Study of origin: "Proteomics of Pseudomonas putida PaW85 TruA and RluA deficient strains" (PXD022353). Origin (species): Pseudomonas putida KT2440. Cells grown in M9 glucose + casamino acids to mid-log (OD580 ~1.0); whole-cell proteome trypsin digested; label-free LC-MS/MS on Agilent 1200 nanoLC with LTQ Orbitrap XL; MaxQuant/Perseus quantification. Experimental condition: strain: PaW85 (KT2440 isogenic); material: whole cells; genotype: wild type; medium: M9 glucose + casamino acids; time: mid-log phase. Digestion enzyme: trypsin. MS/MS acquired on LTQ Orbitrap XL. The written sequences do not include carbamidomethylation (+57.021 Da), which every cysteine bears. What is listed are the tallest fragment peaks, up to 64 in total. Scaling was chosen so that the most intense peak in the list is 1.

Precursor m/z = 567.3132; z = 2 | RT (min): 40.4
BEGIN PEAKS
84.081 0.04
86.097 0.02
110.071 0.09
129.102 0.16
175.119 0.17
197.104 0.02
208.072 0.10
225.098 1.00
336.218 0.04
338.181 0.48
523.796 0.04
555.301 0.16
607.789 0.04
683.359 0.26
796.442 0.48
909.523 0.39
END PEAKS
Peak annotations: 175.119 is y1, 555.301 is y5, 683.359 is y6, 796.442 is y7, 909.523 is y8, 523.796 is y9 2+, 225.098 is b2, 338.181 is b3, 197.104 is a2, 86.097 is immonium L/I, 110.071 is immonium H
Shortlist:
1. SHLLQAATHR: 0.99
Error: +1.5 ppm | Matched intensity: 89% | Order not fixed by the main ion series: A6-H9